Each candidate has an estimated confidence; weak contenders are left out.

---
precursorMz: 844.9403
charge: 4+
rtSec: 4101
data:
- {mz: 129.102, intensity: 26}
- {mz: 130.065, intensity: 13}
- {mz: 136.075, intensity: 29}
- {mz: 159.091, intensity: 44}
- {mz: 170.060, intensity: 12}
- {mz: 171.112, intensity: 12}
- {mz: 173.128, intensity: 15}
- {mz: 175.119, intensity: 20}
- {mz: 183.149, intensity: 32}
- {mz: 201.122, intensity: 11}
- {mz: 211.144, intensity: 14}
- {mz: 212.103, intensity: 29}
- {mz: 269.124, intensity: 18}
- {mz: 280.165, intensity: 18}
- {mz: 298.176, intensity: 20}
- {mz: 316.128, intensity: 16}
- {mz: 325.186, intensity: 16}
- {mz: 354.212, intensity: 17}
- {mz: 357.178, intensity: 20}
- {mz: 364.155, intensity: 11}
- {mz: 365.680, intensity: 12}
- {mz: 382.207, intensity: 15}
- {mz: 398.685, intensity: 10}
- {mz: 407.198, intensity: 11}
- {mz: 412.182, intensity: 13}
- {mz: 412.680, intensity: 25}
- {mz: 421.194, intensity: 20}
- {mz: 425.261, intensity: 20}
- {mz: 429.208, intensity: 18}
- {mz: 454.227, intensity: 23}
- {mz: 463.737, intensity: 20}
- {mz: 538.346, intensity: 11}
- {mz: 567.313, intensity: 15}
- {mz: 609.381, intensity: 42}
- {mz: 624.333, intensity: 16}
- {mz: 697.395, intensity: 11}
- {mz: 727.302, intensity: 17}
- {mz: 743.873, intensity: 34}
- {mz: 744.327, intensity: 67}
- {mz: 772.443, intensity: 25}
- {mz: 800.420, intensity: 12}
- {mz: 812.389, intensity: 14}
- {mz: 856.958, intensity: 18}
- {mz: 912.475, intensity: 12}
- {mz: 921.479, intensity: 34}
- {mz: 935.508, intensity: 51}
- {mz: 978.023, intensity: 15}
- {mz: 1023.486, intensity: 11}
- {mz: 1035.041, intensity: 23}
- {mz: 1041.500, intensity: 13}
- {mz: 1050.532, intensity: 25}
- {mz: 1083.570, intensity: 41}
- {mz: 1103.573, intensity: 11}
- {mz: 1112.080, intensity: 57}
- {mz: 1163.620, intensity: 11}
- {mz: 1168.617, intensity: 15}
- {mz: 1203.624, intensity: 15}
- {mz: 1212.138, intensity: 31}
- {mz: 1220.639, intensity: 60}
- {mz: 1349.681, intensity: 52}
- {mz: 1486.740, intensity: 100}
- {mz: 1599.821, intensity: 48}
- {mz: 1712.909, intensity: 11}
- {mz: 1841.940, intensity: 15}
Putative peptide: WEKDGQPLSLGPNIEIIHEGLDYYALHIR
Certainty: very high, 99%
Next best: n/a
Mods: none
Calculated mass: 3375.7252 Da
Bonds covered: 23 of 28
Source protein: Titin (TTN, Q8WZ42)
Location: 32755-32783
Species: Homo sapiens
Residues the ladder does not order: W1-E2, K3-Q6, H27-I28
Peak annotations: 136.075 (immonium Y), 159.091 (immonium W), 171.112 (LG internal), 173.128 (LS-CO internal), 175.119 (y1+), 183.149 (PL-CO internal), 201.122 (LS internal), 211.144 (PL internal), 212.103 (PN internal), 269.124 (GPN internal), 280.165 (PLS-H2O internal), 298.176 (PLS internal), 316.128 (b2+), 325.186 (PNI internal), 357.178 (NIE internal), 364.155 (b6-NH3++), 382.207 (LGPN internal), 412.680 (b7-NH3++), 421.194 (b7++), 425.261 (y3+), 429.208 (KDGQ internal), 454.227 (PNIE internal), 538.346 (y4+), 567.313 (PNIEI internal), 609.381 (y5+), 727.302 (b6-NH3+), 743.873 (y12++), 744.327 (b6+), 772.443 (y6+), 800.420 (y13++), 856.958 (y14++), 912.475 (y15-H2O++), 921.479 (y15++), 935.508 (y7+), 978.023 (y16++), 1023.486 (b9-H2O+), 1035.041 (y17++), 1041.500 (b9+), 1050.532 (y8+), 1083.570 (y18++), 1103.573 (y19-NH3++), 1112.080 (y19++), 1163.620 (y9+), 1168.617 (y20++), 1203.624 (y10-NH3+), 1212.138 (y21++), 1220.639 (y10+), 1349.681 (y11+), 1486.740 (y12+), 1599.821 (y13+), 1712.909 (y14+), 1841.940 (y15+)

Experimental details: Organism of origin: Homo sapiens. Experimental condition: clinical group: histologically normal; time: fetal; material: heart; extract: basic reversed-phase peptide fractionation; method: basic reversed-phase fractionation, LTQ Orbitrap Elite; fraction: 25. The protease used was trypsin. The peptide ions were fragmented by HCD.